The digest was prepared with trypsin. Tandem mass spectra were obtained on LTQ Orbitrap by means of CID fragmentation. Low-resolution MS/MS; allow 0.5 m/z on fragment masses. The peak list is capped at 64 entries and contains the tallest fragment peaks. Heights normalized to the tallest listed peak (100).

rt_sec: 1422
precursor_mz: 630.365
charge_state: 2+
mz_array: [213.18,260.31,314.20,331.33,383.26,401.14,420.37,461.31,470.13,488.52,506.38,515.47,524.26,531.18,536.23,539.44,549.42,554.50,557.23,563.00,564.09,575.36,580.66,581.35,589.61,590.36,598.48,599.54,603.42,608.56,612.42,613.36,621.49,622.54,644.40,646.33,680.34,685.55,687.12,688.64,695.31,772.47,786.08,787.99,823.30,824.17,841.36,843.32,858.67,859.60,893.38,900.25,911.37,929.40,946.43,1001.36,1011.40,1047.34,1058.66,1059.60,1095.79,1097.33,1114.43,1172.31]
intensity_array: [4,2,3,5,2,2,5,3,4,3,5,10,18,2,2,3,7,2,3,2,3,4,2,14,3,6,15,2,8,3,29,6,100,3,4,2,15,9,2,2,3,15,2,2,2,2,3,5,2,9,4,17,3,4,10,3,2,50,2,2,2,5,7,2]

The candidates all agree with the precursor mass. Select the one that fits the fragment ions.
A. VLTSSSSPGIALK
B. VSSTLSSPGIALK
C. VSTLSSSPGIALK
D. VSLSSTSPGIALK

Select A (VLTSSSSPGIALK).

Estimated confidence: 0.99
Peak labels: {"y2": 260.31, "y3": 331.33, "y6": 598.48, "y7": 685.55, "y8": 772.47, "y9": 859.60, "y10": 946.43, "y11": 1047.34, "y11 2+": 524.26, "b2": 213.18, "b4": 401.14, "b6": 575.36, "y11-H2O 2+": 515.47, "b4-H2O": 383.26, "b7-H2O": 644.40, "b12-H2O": 1095.79, "parent-H2O 2+": 621.49, "y6 13C": 599.54}